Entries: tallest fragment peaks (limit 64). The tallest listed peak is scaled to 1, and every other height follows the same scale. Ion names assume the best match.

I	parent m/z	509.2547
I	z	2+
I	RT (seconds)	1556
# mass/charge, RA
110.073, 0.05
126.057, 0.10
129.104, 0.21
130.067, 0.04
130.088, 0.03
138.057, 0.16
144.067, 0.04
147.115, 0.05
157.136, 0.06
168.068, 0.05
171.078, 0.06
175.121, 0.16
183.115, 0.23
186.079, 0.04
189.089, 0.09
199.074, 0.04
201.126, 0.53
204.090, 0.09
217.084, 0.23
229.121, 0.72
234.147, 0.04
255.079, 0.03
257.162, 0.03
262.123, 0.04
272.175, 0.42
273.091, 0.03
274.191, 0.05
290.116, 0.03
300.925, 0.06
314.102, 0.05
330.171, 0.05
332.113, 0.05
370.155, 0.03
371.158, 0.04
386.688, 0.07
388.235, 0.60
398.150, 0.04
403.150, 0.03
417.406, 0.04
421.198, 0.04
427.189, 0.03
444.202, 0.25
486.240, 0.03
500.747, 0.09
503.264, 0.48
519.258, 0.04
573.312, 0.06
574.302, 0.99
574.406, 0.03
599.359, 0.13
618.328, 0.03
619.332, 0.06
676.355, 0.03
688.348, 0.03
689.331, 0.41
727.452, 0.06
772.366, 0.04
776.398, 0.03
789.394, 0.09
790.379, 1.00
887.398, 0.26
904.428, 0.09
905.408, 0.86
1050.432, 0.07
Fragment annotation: 175.121: y1 | 274.191: y2 | 388.235: y3 | 573.312: y5 | 688.348: y6 | 789.394: y7 | 904.428: y8 | 229.121: b2 | 330.171: b3 | 257.162: y2-NH3 | 772.366: y7-NH3 | 386.688: y7-NH3(2+) | 887.398: y8-NH3 | 444.202: y8-NH3(2+) | 427.189: b4-H2O | 201.126: a2 | 500.747: parent-NH3(2+) | 314.102: int(DTD-H2O) | 332.113: int(DTD) | 403.150: int(DTDA)
Interpretation: IDTDANNVR
Conf.: 90%
Modified residues: none
Error: +6.0 ppm
Matched intensity: 33%
Backbone bonds with an ion: 7 of 8
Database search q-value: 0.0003
Measured neutral mass: 1016.495 Da

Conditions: Sample details: material: bacterial cells; medium: meat simulation medium; time: exponential growth phase. Cleavage enzyme: trypsin. Run on Q Exactive HF-X, fragmented with HCD.